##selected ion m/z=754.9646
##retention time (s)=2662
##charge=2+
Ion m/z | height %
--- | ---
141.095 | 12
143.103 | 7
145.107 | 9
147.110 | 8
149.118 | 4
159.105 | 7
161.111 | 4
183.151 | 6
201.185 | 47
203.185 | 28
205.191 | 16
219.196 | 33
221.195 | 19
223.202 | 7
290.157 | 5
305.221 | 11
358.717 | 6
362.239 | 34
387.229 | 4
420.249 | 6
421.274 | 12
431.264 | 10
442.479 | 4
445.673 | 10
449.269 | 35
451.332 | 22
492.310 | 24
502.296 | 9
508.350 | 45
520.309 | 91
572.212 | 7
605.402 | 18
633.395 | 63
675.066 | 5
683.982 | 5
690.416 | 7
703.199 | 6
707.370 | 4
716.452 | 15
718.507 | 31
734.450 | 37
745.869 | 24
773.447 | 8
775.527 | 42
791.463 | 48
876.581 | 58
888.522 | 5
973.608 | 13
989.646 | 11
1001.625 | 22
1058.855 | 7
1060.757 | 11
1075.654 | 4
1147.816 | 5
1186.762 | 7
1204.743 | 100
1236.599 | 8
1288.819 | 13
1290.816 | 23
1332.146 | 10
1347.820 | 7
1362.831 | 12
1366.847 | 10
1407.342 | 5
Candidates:
#1 [+304.2054]-GSAITGPIGK[+304.2054]: almost certain
Mods: an iTRAQ 8-plex tag on the N-terminus and an iTRAQ 8-plex tag on K10
Molecular formula: C53[13C]14H117N17[15N]2O19
Monoisotopic mass: 1507.9184 Da
Cleavages seen: 9 of 9
Peaks accounted for: 520.309 [b3], 633.395 [b4], 876.581 [y6], 791.463 [b6], 508.350 [y2], 775.527 [y5], 734.450 [b5], 449.269 [b2], 362.239 [b1], 718.507 [y4], 492.310 [a3], 451.332 [y1], 1001.625 [b8], 605.402 [a4], 716.452 [b5-H2O], 973.608 [a8], 421.274 [a2], 305.221 [whole tag], 989.646 [y7], 431.264 [b2-H2O], 502.296 [b3-H2O], 773.447 [b6-H2O], 888.522 [b7]

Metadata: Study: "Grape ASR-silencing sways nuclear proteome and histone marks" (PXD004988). This one is from Vitis vinifera. Conditions of this sample: strain: 41B embryogenic cell line; material: nuclei of embryogenic suspension cells; medium: half-strength MS medium with glycerol, maltose and naphthoxyacetic acid; extract: NaCl fraction (nucleosolic proteins); itraq mix: wild type (4 channels) and VvMSA-RNAi (4 channels). The peptides result from digestion with trypsin. Instrument: LTQ Orbitrap Velos.